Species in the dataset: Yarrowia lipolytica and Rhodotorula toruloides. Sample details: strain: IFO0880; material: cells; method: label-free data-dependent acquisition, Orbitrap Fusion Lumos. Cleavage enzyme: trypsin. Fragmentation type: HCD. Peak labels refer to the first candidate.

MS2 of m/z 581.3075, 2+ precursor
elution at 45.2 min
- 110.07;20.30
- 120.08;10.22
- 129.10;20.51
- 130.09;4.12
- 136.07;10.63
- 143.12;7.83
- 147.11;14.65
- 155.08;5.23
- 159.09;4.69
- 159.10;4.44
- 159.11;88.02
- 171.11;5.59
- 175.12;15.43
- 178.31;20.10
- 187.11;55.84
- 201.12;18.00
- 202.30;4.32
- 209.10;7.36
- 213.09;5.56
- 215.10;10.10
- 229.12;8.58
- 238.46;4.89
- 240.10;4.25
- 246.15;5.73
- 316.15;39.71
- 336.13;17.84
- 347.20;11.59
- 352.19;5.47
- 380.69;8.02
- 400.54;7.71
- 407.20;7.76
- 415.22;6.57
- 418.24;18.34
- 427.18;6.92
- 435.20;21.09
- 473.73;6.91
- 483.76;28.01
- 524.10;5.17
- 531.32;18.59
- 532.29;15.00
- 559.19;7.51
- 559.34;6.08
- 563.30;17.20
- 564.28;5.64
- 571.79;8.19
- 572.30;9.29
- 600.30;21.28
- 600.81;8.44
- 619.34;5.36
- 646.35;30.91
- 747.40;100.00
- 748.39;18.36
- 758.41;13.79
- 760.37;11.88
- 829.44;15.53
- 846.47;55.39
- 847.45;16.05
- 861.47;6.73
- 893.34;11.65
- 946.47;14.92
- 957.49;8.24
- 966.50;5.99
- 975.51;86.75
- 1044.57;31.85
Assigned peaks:
175.12  y1
246.15  y2
347.20  y3
418.24  y4
531.32  y5
646.35  y6
747.40  y7
846.47  y8
975.51  y9
187.11  b2
316.15  b3
415.22  b4
829.44  y8-NH3
957.49  y9-H2O
159.11  a2
572.30  p-H2O++
201.12  int VT
229.12  int VE
Best hit: SVEVTDLATAR
Confidence in the match: 99%
Modified residues: none
Formula: C48H84N14O19
Calculated monoisotopic mass: 1160.6037 Da
Error: -2.8 ppm
Intensity explained: 54%
Bond coverage: 9 of 10
Cleavage: one end was not made by the enzyme
Residues the ladder does not order: S1-V2